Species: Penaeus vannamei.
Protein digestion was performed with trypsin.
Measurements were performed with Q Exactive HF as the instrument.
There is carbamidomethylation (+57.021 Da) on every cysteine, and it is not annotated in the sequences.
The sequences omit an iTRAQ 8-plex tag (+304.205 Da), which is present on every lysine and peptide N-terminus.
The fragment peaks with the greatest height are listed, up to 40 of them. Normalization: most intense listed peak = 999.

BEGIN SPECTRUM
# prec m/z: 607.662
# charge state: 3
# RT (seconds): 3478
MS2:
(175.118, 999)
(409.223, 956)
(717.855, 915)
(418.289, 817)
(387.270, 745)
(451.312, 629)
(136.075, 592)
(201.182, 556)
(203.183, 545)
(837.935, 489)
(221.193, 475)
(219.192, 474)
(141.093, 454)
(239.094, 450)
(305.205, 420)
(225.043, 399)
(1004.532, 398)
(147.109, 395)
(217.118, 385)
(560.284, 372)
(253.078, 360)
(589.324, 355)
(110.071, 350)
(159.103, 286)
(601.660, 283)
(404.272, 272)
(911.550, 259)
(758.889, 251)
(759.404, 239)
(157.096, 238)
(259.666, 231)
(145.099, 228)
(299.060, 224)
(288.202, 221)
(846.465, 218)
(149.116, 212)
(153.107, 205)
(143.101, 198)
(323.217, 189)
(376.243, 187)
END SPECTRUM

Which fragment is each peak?
175.118	y1
288.202	y2
387.270	y3
589.324	y5
846.465	y8
1004.532	y10
259.666	b2++
409.223	b5++
560.284	b9++
717.855	b12++
601.660	p-H2O+++

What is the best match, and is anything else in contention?
GRPSDSASGISDVLR
Match probability: 99%
Alternative assignments: none close

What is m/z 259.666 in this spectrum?
m/z 259.666 corresponds to b2++, i.e. the first 2 residues (GR), charge 2+.

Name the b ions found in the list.
b2, b5, b9 and b12.